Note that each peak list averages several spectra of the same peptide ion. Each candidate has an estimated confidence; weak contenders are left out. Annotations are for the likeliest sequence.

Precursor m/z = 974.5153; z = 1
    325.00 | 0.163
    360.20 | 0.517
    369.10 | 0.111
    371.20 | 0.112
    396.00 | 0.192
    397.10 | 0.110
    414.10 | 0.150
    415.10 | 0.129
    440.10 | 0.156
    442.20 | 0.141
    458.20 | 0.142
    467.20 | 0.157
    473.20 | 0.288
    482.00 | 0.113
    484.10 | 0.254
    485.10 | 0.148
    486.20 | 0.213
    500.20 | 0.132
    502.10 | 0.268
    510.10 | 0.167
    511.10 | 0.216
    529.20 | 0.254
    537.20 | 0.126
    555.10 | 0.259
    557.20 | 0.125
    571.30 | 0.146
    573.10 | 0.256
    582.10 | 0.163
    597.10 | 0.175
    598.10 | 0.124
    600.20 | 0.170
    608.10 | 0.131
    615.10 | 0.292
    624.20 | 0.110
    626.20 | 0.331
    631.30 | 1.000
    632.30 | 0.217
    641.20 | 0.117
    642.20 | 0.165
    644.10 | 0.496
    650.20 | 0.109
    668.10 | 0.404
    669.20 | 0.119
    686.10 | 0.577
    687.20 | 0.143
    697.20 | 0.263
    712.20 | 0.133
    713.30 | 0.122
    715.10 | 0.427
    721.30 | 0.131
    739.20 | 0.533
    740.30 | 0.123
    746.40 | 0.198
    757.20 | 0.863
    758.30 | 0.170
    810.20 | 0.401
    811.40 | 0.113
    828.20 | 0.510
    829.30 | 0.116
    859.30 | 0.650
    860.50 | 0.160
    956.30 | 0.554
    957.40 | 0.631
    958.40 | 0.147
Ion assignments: 360.20: y4, 473.20: y5 +I, 631.30: y7 +SA, 859.30: y9 +LD, 502.10: b5, 615.10: b6 +I, 686.10: b7 +A, 757.20: b8 +A, 828.20: b9 +A, 484.10: b5-18, 597.10: b6-18, 668.10: b7-18, 739.20: b8-18, 810.20: b9-18, 956.30: parent-18, 632.30: y7 isotope, 669.20: b7-18 isotope, 687.20: b7 isotope, 740.30: b8-18 isotope, 758.30: b8 isotope, 829.30: b9 isotope
Proposed peptide: DLDSAIAAAK
How sure: 0.98
PTMs: none | Bonds covered: 7 of 9 | Source protein: Pyridoxine/pyridoxal/pyridoxamine kinase (pdxK, P40191) | Location: 173-182 | Species: Escherichia coli

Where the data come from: Organism: Escherichia coli. Fragmentation: CID. Expect fragment mass errors of up to 0.5 m/z.